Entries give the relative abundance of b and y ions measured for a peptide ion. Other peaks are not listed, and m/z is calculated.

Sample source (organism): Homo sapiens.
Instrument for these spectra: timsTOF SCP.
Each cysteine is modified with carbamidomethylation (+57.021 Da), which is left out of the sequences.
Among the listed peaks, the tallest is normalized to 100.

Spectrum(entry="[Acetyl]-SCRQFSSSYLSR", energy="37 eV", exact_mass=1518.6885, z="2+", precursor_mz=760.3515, masses=[446.182,538.298,625.330,712.362,946.463,1145.468], heights=[61,92,36,45,100,49], ann=["b3","y4","y5","y6","y8","b9"])

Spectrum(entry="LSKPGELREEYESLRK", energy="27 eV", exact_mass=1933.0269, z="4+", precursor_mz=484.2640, masses=[316.690,329.218,416.298,503.330,570.306,632.373,651.838,661.857,754.889,795.436,803.415], heights=[100,81,80,98,88,57,94,72,97,61,92], ann=["y5++","b3","y3","y4","b10++","y5","b11++","y10++","y12++","y6","y13++"])

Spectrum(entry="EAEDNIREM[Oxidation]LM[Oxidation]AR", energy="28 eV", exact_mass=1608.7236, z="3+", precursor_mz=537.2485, masses=[330.130,393.191,469.731,526.273,583.294,640.808,682.795,705.329,740.848], heights=[42,41,100,49,29,60,26,69,31], ann=["b3","y3","y7++","y8++","y9++","y10++","b11++","y11++","y12++"])